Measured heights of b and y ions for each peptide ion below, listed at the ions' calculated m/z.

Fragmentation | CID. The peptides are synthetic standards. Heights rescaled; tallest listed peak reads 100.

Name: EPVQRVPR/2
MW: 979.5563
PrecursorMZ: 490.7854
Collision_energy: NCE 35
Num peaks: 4
272.172 5 y2
371.240 3 y3
377.738 1 y6++
426.264 100 y7++

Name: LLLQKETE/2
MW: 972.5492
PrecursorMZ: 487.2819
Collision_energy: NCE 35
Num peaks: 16
148.060 4 y1
227.175 43 b2
249.108 6 y2
340.259 9 b3
374.198 27 y6++
378.151 1 y3
413.755 4 b7++
430.740 6 y7++
468.318 7 b4
506.246 12 y4
596.413 1 b5
634.304 26 y5
725.456 8 b6
747.388 100 y6
826.503 15 b7
860.472 5 y7

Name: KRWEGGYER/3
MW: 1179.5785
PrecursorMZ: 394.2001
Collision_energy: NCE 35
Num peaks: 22
175.119 35 y1
234.116 6 y3++
236.145 15 b3++
262.627 6 y4++
285.203 26 b2
291.138 18 y5++
300.666 15 b4++
304.162 35 y2
329.177 15 b5++
355.659 9 y6++
357.688 6 b6++
439.219 12 b7++
448.698 18 y7++
467.225 100 y3
471.283 12 b3
503.741 26 b8++
524.246 38 y4
526.749 12 y8++
581.268 100 y5
600.325 12 b4
710.310 12 y6
896.390 3 y7

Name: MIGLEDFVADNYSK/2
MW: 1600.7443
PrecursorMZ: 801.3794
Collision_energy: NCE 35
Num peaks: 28
234.145 2 y2
245.132 6 b2
302.153 13 b3
397.208 8 y3
415.237 10 b4
511.251 24 y4
544.280 12 b5
594.264 1 y10++
626.278 41 y5
650.806 3 y11++
659.307 15 b6
679.317 11 y12++
697.315 100 y6
735.859 16 y13++
796.384 3 y7
806.375 3 b7
905.444 35 b8
943.452 39 y8
976.481 17 b9
1058.479 70 y9
1091.508 14 b10
1187.521 83 y10
1205.551 5 b11
1300.606 10 y11
1357.627 85 y12
1368.614 8 b12
1455.646 5 b13
1470.711 2 y13